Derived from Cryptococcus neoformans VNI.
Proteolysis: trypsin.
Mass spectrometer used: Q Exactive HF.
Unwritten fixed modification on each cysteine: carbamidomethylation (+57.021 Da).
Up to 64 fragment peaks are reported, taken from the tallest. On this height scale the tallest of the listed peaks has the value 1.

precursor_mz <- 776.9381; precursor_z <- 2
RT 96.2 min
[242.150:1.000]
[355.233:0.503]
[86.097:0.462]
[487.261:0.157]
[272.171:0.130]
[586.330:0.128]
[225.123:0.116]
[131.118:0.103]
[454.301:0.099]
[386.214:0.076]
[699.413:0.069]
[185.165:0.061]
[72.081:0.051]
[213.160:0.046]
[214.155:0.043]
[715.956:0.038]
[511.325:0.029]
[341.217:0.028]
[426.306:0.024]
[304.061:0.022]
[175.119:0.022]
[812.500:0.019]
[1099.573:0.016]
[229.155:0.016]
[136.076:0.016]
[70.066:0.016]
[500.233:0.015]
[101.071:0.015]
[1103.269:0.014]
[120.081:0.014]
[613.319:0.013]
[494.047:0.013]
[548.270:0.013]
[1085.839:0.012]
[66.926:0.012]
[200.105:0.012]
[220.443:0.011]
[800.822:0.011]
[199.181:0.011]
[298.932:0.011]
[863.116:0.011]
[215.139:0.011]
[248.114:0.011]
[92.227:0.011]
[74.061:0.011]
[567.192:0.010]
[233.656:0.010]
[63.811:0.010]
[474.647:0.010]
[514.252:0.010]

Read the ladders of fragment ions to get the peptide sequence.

The 2+ precursor at m/z 776.9381 corresponds to a neutral mass of 1551.862 Da.

The y ions, taken from the C-terminus, build up from water plus a proton (19.018):
y1 175.119: +156.101 = R
y2 272.171: +97.052 = P
y3 386.214: +114.043 = N
y4 487.261: +101.047 = T
y5 586.330: +99.069 = V
y6 699.413: +113.083 = L/I
y7 812.500: +113.087 = L/I
y ion 1099.573: +287.073 = a gap (residues unknown)
Subtract the last y ion from the whole peptide (MH+): 453.30 = a gap (residues unknown)

The b-ion series, read from the N-terminus, with a start of 1.007 (one proton):
b2 242.150: +241.143 = a gap that could be L/I + Q
b3 355.233: +113.083 = L/I
b4 454.301: +99.068 = V
b5 511.325: +57.024 = G

Given the precursor mass, the b ion at 511.325 and the y ion at 812.500 break bonds that are 230.05 apart: maybe D + D

That gives {241.143}LVG{230.05}LLVTNPR; these steps do not settle the rest. Each L may be isoleucine.

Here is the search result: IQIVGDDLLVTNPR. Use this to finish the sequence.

- IQ: calculated 241.143, observed 241.143
- DD: calculated 230.054, observed 230.05
Total: 1551.862 Da calculated, 1551.862 Da from the precursor.

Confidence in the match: 99%
Peaks accounted for: {"immonium P": 70.066, "immonium V": 72.081, "immonium T": 74.061, "immonium L/I": 86.097, "immonium Q": 101.071, "y1": 175.119, "int. IV-CO": 185.165, "int. IV": 213.160, "a2": 214.155, "b2-NH3": 225.123, "b2": 242.150, "y2": 272.171, "int. QIV": 341.217, "b3": 355.233, "y3": 386.214, "a4": 426.306, "b4": 454.301, "y4": 487.261, "b5": 511.325, "y5": 586.330, "y6": 699.413, "y7": 812.500, "y10": 1099.573}